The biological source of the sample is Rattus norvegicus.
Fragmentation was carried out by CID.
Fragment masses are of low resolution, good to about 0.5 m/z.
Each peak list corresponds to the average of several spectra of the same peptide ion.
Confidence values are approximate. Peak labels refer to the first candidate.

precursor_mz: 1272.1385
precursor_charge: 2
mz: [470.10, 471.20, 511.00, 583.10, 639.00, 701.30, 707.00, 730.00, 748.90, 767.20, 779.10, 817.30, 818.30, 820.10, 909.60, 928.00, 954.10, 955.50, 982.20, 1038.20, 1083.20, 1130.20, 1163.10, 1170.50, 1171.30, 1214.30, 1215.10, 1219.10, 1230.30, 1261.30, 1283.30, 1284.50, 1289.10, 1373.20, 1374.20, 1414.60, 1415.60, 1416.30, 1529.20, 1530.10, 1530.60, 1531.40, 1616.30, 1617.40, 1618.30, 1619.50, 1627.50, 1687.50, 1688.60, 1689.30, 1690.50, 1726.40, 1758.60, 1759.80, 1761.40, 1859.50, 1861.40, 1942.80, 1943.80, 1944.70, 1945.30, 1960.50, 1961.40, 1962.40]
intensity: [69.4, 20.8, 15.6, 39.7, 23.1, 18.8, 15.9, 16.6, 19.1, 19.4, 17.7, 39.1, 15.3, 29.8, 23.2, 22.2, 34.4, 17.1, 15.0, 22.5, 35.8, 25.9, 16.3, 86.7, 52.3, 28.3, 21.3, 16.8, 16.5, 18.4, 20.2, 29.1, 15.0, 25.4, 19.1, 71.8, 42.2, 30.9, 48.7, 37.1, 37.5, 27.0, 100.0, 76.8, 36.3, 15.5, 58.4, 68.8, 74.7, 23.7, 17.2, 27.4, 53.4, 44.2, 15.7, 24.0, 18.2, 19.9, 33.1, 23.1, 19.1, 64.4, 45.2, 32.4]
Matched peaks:
730.00 y6
817.30 y7
954.10 y8
1083.20 y9
1170.50 y10
1283.30 y11
1414.60 y12
1616.30 y14
1687.50 y15
1758.60 y16
1859.50 y17
1214.30 y23^2
1726.40 b17
767.20 b8-H2O
470.10 y4 or b5
583.10 y5 or b6
1942.80 b19-H2O or y18-H2O
1960.50 y18 or b19
818.30 y7 iso1
1171.30 y10 iso1
1415.60 y12 iso1
1617.40 y14 iso1
1688.60 y15 iso1
Rank 1: DGIAIITTAASDMLSEHSFIPEPK (confidence 99%)
Molecular formula: C112H179N27O38S
Theoretical neutral mass: 2542.2625 Da
Share of listed intensity explained: 51%
Source protein: Glutamate receptor ionotropic, NMDA 2B (Grin2b, Q00960)
Protein positions: 295-318
Stretches of unproven order: G2-T7, S11-D12, F19-K24